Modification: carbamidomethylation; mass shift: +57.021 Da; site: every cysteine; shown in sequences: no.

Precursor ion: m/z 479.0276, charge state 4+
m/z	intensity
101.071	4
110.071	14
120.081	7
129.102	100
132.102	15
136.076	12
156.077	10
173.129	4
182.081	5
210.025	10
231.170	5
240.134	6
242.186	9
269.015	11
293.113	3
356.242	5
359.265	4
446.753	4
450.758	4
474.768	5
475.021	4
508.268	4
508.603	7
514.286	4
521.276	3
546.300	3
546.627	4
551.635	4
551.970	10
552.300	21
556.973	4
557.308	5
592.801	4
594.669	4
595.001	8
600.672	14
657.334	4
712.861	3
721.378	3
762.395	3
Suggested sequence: LKQKEQHYEEKIKVL (firm)
Modifications: none; Chemical formula: C87H145N23O25; Matched intensity: 36%; Bond coverage: 9 of 14; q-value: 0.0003; Source protein: Citron Rho-interacting kinase (CIT, O14578); Position in protein: 714-728; Protein's organism: Homo sapiens; Measured neutral mass: 1912.081 Da; Specificity: one end was not made by the enzyme
Explained peaks: y1 132.102, y2 231.170, y3 359.265, y14^3 600.672, y14^4 450.758, b2 242.186, b7^2 446.753, b9^2 592.801, b10^2 657.334, b11^2 721.378, b14^3 594.669, y6-H2O^2 356.242, b11-NH3^2 712.861, precursor-NH3^4 474.768, Q immonium 101.071, H immonium 110.071, Y immonium 136.076, precursor-NH3^4+i 475.021, b14^3+i 595.001

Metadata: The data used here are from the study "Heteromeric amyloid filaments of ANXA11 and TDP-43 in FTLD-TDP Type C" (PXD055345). The sample was sourced from Homo sapiens. Recorded for this sample: material: prefrontal cortex, sarkosyl-insoluble filament extract; clinical group: FTLD-TDP type C; extract: sarkosyl-insoluble, chymotrypsin digest; fraction: 3. Enzyme used for proteolysis: chymotrypsin. Run on Q Exactive Plus, fragmented with HCD.